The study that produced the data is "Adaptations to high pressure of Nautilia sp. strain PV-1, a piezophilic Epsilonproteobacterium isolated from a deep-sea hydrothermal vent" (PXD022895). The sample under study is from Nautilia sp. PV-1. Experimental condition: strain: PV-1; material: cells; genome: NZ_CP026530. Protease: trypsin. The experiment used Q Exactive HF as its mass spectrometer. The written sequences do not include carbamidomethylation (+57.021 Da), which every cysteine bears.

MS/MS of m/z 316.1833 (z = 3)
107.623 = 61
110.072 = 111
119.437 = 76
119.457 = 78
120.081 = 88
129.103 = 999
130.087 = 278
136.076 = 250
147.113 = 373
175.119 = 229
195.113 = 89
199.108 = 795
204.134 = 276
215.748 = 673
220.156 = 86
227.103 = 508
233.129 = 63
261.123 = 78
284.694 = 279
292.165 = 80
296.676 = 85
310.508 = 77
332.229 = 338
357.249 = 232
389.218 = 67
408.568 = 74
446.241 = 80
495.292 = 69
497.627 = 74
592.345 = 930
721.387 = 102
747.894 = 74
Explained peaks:
- y1 +K, 147.113
- y2 +G, 204.134
- y3 +K, 332.229
- y4 +Y, 495.292
- y5 +P, 592.345
- y5^2, 296.676
- y6 +E, 721.387
- y1-H2O, 129.103
- y1-NH3, 130.087
- prec-NH3^3, 310.508
- PYK internal, 389.218
- PYKG internal, 446.241
- immonium Y, 136.076
Call: KPEPYKGK
Certainty: secure
Not ruled out: none close
Elemental formula: C44H71N11O12 | Theoretical neutral mass: 945.5284 Da | Protein: Large ribosomal subunit protein uL6 (rplF, B9L6L8) | Protein positions: 152-159 | Observed mass: 945.528 Da | Order taken from the database: K1-P2